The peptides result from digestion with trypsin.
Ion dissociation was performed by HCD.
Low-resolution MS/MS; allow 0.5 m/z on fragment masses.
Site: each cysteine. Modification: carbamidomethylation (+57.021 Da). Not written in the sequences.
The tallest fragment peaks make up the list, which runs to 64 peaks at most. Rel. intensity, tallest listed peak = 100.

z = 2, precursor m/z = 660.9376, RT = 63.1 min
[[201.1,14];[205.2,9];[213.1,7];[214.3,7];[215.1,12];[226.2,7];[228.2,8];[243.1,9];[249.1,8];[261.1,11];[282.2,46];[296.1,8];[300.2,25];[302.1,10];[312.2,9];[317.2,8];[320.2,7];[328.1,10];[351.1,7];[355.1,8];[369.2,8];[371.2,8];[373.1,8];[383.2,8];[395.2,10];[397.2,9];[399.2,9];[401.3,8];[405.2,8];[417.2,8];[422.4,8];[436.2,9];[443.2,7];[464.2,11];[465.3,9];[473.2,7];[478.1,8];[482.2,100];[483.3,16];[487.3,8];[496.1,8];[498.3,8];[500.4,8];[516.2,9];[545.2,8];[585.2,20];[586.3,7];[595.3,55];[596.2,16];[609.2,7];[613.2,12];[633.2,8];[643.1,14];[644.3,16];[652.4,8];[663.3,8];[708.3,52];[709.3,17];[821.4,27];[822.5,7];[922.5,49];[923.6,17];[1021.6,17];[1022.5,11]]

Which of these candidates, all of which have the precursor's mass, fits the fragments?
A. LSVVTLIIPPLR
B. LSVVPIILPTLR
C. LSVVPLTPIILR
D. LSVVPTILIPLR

Result: A, LSVVTLIIPPLR. For the b and y ions, the match counts are 12 for A, 7 for B, 8 for C and 7 for D.

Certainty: confident
Interpreted peaks: 482.2 [y4]; 595.3 [y5]; 708.3 [y6]; 922.5 [y8]; 282.2 [b3-H2O]; 821.4 [y7 or b8-H2O]; 300.2 [b3]; 1021.6 [y9]; 923.6 [y8 iso1]; 709.3 [y6 iso1]; 596.2 [y5 iso1]; 483.3 [y4 iso1]; 201.1 [b2]; 613.2 [b6]; 1022.5 [y9 iso1]; 464.2 [y4-H2O]; 399.2 [b4]; 371.2 [a4]; 500.4 [b5]